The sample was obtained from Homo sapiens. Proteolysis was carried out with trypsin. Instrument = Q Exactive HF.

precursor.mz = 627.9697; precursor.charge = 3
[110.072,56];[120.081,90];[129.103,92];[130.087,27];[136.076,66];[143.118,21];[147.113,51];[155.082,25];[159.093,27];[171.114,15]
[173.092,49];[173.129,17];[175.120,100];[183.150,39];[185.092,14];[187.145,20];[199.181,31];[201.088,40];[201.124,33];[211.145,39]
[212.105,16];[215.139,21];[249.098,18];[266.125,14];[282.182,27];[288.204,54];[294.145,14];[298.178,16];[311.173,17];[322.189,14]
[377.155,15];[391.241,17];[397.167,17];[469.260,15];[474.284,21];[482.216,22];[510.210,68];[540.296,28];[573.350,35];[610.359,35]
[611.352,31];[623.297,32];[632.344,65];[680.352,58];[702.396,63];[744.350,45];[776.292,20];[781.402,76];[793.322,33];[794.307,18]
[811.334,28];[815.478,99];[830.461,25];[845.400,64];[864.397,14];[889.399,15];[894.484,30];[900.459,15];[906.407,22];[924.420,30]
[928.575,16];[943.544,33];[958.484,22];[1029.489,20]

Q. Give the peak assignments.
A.
immonium H	110.072
immonium F	120.081
y1	175.120
b2-17	249.098
b2	266.125
y2	322.189
b3-17	377.155
b8-18^2+	397.167
y3	469.260
y4	540.296
y6-64	680.352
y6	744.350
y7-64	781.402
b8-18	793.322
b8-17	794.307
b8	811.334
y7	845.400
y8-64	894.484
b9-18	906.407
b9	924.420
y8	958.484

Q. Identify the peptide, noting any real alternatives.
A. QHQAGSDSLLTGM[+15.9949]AFFR [very strong]